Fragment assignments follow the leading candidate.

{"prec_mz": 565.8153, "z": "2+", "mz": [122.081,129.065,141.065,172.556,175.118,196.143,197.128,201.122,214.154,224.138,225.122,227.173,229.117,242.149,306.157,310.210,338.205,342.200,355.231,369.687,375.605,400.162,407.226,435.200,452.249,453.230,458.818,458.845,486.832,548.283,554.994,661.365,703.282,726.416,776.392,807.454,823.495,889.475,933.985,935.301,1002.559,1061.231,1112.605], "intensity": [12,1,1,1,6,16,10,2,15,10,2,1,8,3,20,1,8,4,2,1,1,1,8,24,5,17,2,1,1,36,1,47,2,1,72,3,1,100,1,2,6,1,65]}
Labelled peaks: y7 889.475, y6 776.392, y5 661.365, y4 548.283, y3 435.200, y2 306.157, b4-NH3 453.230, a2 214.154, b2-H2O 224.138, b3-NH3 338.205, internal LD 229.117, y8 1002.559, y1 175.118, b4-H2O 452.249, internal LLD 342.200, b2 242.149, b7-H2O 807.454, internal LD-CO 201.122, b3 355.231, b2-NH3 225.122, internal LL 227.173
Likeliest peptide: QLLDLIEMR
ID confidence: 0.99
Not ruled out: none close
Molecular formula: C49H87N13O15S
Calculated monoisotopic mass: 1129.6165 Da
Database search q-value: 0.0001
Order not fixed by the main ion series: none

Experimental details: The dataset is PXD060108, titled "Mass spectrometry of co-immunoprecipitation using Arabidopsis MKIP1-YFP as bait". Sample species: Arabidopsis thaliana. Co-immunoprecipitation with anti-YFP beads coupled to shotgun proteomics was used to identify proteins bound to the plastid protein MKIP1 in Arabidopsis lines expressing MKIP1-YFP, with untransformed wild-type (Col-0) plants as controls. Three independent experiments with multiple replicate plants were analysed separately. Recorded for this sample: strain: Col-0; extract: anti-YFP co-immunoprecipitate. Enzyme used for proteolysis: trypsin. Spectra from Q Exactive. Note that fragments of known charge are reported as if singly charged.